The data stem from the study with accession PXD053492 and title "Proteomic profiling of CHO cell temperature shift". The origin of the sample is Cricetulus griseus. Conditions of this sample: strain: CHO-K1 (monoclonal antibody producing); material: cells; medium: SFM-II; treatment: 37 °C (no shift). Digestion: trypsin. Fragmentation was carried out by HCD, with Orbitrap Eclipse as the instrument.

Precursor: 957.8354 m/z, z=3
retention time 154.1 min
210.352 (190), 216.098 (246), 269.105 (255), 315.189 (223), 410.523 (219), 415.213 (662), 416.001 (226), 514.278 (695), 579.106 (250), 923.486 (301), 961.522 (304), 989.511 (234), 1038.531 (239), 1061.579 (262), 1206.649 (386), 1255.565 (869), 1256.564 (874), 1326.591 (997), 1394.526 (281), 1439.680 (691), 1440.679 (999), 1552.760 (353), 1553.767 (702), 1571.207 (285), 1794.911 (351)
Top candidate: VGFQSFLSLVAGLIIACNDYFVVHMK, 0.90
Error: -0.7 ppm; Matched intensity: 73%; Bond coverage: 8 of 25; Order not shown by the fragments: V1-G12, C17-D19, Y20-V22, H24-K26
Ion assignments: 216.098: internal QS | 269.105: internal HM | 415.213: y3 | 514.278: y4 | 923.486: y7 | 961.522: b9-H2O | 1038.531: y19-NH3++ | 1061.579: b10-NH3 | 1206.649: b12 | 1255.565: y10 | 1256.564: y10 iso1 | 1326.591: y11 | 1439.680: y12 | 1440.679: y12 iso1 | 1552.760: y13